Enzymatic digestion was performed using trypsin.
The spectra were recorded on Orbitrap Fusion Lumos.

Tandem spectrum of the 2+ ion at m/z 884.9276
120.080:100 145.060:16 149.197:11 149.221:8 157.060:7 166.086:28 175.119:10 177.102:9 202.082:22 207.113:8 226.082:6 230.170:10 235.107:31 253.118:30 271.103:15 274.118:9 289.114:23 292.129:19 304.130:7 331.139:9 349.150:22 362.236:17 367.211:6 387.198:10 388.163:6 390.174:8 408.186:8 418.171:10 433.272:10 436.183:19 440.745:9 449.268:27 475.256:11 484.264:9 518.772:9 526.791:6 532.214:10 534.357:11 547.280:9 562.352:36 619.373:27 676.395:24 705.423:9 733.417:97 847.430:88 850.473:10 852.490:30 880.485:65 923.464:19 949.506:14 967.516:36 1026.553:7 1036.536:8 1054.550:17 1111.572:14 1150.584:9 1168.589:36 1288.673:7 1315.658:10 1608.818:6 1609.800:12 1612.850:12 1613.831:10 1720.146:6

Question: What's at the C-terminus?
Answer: F, phenylalanine.

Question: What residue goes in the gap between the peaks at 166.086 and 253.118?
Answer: The gap comes to 87.032. The residue that fits is serine (S), residue mass 87.032.

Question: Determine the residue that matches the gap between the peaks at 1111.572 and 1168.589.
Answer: The separation is 57.017, consistent with glycine (G) at residue mass 57.021.

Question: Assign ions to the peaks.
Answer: y1+ (166.086); y2+ (253.118); b1+ (362.236); b2+ (449.268); b3+ (562.352); b4+ (619.373); b5+ (676.395); b6+ (733.417); b7+ (880.485); b8+ (967.516); b9+ (1054.550); b10+ (1111.572); b11+ (1168.589); b12+ (1315.658); y2-H2O+ (235.107); y3-H2O+ (292.129); y4-H2O+ (349.150); y5-H2O+ (436.183); b8-H2O+ (949.506); b9-H2O+ (1036.536); b11-H2O+ (1150.584); a3+ (534.357); a6+ (705.423); a7+ (852.490); a9+ (1026.553); int(SG) (145.060); int(SGG) (202.082); int(SSGG) (289.114); immonium F (120.080)

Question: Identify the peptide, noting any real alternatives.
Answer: [TMTpro]-GSLGGGFSSGGFSGGSF
Confidence: 99%
Lower-ranked matches: none in contention